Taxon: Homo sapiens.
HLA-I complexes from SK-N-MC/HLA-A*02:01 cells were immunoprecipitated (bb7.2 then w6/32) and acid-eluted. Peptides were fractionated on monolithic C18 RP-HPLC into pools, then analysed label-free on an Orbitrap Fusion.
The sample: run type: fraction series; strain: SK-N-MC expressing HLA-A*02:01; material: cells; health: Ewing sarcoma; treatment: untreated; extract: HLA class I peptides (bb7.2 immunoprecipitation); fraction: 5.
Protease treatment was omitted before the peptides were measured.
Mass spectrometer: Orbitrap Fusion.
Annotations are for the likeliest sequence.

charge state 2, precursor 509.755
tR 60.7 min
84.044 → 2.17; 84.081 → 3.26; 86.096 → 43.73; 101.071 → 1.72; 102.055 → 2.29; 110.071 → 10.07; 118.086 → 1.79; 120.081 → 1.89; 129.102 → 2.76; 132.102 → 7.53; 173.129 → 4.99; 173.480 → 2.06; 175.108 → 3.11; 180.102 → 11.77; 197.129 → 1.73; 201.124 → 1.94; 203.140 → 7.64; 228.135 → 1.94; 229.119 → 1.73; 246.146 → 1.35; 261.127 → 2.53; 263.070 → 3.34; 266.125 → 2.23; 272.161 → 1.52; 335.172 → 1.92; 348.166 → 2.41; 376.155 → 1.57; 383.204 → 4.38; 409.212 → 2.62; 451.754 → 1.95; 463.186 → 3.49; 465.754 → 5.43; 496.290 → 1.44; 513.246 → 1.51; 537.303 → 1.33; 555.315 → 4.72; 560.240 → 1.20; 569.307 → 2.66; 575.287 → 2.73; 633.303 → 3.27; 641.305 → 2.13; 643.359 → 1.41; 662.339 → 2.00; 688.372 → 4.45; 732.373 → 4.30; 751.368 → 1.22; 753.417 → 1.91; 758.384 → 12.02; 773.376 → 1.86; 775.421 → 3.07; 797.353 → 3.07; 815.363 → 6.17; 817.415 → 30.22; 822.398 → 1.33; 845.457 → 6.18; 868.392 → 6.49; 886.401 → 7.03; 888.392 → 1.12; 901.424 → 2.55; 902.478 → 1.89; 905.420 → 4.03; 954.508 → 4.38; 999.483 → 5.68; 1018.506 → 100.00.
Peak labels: 118.086 = y1 +V; 246.146 = y2 +Q; 383.204 = y3 +H; 496.290 = y4 +I; 643.359 = y5 +F; 758.384 = y6 +D; 905.420 = y7 +M[Oxidation]; 261.127 = b2 +LM[Oxidation]; 376.155 = b3 +D; 901.424 = b7; 228.135 = y2-H2O; 229.119 = y2-NH3; 888.392 = y7-NH3; 197.129 = b2-CH4SO; 1018.506 = precursor; 513.246 = internal-DFIH; 84.044 = Q-NH3 immonium; 86.096 = L/I immonium; 101.071 = Q immonium; 110.071 = H immonium; 120.081 = F immonium
Best match: LM[Oxidation]DFIHQV, 0.99
Theoretical neutral mass: 1017.4954 Da
Backbone bonds with an ion: 7 of 7
Source protein: Nuclear pore complex protein Nup133 (NUP133, Q8WUM0)
Species: Homo sapiens